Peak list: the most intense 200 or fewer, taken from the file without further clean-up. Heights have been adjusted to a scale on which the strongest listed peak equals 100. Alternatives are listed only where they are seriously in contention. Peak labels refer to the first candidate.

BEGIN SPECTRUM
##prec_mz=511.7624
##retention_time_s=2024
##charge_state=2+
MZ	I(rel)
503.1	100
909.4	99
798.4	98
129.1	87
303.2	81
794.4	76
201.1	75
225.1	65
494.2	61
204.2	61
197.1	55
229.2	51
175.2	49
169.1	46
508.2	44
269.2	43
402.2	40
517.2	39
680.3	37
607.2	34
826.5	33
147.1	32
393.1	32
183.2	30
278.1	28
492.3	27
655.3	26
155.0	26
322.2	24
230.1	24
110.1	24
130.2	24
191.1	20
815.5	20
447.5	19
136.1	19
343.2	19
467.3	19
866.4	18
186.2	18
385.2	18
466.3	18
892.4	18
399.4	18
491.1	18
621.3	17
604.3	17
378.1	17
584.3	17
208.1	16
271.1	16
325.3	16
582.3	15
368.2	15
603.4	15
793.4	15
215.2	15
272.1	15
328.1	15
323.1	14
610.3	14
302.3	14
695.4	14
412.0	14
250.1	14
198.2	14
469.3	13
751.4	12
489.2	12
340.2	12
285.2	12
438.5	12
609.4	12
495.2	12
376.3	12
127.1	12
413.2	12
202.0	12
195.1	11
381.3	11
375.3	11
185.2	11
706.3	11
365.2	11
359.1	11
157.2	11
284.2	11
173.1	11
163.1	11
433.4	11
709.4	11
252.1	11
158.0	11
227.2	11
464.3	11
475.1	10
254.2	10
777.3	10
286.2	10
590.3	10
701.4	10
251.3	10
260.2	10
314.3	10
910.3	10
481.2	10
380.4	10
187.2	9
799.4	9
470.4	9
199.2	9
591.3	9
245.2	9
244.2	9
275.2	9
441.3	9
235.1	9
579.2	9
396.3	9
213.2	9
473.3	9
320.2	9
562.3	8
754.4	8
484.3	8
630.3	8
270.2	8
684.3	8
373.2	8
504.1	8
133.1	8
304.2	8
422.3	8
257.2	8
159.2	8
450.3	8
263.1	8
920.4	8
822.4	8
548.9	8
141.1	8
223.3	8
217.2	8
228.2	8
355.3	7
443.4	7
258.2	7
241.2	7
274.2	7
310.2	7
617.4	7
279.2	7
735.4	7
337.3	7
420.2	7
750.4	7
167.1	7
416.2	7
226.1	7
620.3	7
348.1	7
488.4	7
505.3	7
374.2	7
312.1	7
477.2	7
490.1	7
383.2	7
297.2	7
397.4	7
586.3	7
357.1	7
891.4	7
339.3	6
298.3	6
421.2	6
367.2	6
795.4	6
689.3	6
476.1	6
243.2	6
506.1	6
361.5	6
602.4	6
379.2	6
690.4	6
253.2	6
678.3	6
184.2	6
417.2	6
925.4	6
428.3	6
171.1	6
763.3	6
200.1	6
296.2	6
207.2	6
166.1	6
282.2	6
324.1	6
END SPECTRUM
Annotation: 147.1 (y1+) | 204.2 (y2+) | 303.2 (y3+) | 402.2 (y4+) | 517.2 (y5+) | 680.3 (y6+) | 794.4 (y7+) | 909.4 (y8+) | 229.2 (b2+) | 343.2 (b3+) | 621.3 (b5+) | 129.1 (y1-H2O+) | 891.4 (y8-H2O+) | 201.1 (a2+) | 136.1 (immonium Y) | 795.4 (y7+ isotope) | 910.3 (y8+ isotope)
Proposed peptides:
#1 IDNYDVVGK (confidence 99%)
Molecular formula: C45H71N11O16
Precursor mass error: +2.2 ppm
Matched intensity: 23%
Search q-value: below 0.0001
Residues the ladder does not order: none

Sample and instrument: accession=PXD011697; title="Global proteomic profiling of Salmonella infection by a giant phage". Sample source (organism): Salmonella phage SPN3US. The sample: material: cells; medium: M9CA medium with glucose. The proteins underwent trypsin digestion. Spectra from Orbitrap Fusion Lumos. Fragments were measured at unit resolution, so match them within 0.5 m/z.